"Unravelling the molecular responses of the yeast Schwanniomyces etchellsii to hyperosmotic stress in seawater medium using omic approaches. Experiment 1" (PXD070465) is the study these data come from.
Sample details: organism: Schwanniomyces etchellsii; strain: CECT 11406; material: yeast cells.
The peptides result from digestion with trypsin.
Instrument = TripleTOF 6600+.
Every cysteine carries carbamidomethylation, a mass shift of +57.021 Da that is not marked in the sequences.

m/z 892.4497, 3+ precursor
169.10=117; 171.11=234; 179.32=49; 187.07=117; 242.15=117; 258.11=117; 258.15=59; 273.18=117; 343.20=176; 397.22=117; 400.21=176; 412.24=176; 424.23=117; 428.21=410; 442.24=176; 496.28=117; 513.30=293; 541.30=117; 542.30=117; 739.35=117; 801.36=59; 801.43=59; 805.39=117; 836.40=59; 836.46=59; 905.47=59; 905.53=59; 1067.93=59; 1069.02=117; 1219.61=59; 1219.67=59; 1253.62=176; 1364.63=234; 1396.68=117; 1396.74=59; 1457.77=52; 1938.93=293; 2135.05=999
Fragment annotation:
1364.63,y11
1938.93,y17
2135.05,y19 +PV
171.11,b2 +AV
428.21,b5 +EAG
541.30,b6 +I
258.15,y2-H2O
836.40,y7-H2O
400.21,a5
513.30,a6
Candidate: AVEAGIPVPAFSTALSFYDGYRSEK - uncertain, 60%